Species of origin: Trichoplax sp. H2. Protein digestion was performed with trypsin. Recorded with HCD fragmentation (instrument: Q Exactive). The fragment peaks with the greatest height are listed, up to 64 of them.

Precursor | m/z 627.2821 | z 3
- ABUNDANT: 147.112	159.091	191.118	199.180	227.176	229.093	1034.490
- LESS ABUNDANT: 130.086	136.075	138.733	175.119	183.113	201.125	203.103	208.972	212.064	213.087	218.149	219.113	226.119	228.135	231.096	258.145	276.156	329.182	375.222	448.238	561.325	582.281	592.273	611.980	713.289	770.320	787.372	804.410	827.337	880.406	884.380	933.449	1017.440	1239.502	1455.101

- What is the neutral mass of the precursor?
  1878.824 Da, obtained as 3 × (m/z − 1.00728).

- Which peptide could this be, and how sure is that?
  1) ILNNWDEDC[Carbamidomethyl]KGC[Carbamidomethyl]VEK: firm, 99%

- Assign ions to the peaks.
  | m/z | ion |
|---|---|
| 130.086 | y1-NH3 |
| 147.112 | y1 |
| 159.091 | W immonium |
| 199.180 | a2 |
| 227.176 | b2 |
| 228.135 | internal LN |
| 229.093 | internal NN |
| 258.145 | y2-H2O |
| 276.156 | y2 |
| 375.222 | y3 |
| 592.273 | y5 |
| 713.289 | y11^2 |
| 770.320 | y12^2 |
| 827.337 | y13^2 |
| 880.406 | y7 |
| 1239.502 | y10 |

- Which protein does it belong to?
  Mesencephalic astrocyte-derived neurotrophic factor homolog (TRIADDRAFT_37028, B3RIB4, Trichoplax adhaerens), residues 111 to 125.

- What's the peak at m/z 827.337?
  The peak at m/z 827.337 belongs to y13^2, i.e. the last 13 residues (NNWDEDCKGCVEK), charge 2+.

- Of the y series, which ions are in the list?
  y1, y2, y3, y5, y7, y10, y11, y12 and y13.

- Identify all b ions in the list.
  b2.